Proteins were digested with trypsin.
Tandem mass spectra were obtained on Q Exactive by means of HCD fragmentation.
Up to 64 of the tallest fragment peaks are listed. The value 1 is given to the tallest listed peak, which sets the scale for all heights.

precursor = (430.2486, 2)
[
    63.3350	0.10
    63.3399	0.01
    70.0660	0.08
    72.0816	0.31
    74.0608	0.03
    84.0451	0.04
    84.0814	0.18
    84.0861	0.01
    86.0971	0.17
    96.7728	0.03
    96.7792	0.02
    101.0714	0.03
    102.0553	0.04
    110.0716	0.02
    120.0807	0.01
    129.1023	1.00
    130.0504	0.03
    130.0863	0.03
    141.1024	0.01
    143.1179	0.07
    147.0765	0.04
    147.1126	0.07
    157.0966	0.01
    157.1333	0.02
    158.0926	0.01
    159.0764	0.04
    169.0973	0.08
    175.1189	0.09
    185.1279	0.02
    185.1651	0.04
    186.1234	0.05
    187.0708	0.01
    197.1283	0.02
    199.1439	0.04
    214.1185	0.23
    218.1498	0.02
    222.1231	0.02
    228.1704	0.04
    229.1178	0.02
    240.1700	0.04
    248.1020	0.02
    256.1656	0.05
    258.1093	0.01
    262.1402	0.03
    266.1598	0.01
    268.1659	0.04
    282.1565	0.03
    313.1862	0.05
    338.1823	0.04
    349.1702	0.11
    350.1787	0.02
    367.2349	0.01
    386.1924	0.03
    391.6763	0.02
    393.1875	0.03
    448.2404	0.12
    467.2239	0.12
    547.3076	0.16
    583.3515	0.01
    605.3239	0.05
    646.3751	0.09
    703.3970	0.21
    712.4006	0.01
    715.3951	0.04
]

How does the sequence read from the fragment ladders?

The precursor m/z of 430.2486 at charge 2+ translates to a neutral mass of 858.483 Da.

In the y series, reading runs from the C-terminus and begins at water plus a proton (19.018):
y1 147.1126: +128.0948 = K
y2 262.1402: +115.0276 = D
y3 349.1702: +87.0300 = S
y4 448.2404: +99.0702 = V
y5 547.3076: +99.0672 = V
y6 646.3751: +99.0675 = V
y7 703.3970: +57.0219 = G
The last y ion falls 156.09 short of MH+, which corresponds to V with the terminal +57.02

b ladder, starting at 1.007 for a proton, read from the N-terminus:
b1 157.0966: +156.0893 = V with the terminal +57.02
b2 214.1185: +57.0219 = G
b3 313.1862: +99.0677 = V

The assignment is (+57.02)-VGVVVSDK, and calculation gives its mass as 858.481 Da.

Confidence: 85%
Ion assignments:
* 72.0816 = immonium V
* 84.0814 = immonium K-NH3
* 129.1023 = a1
* 130.0863 = y1-NH3
* 147.1126 = y1
* 157.0966 = b1
* 186.1234 = a2
* 199.1439 = internal VV
* 214.1185 = b2
* 256.1656 = internal GVV
* 262.1402 = y2
* 313.1862 = b3
* 349.1702 = y3
* 448.2404 = y4
* 547.3076 = y5
* 646.3751 = y6
* 703.3970 = y7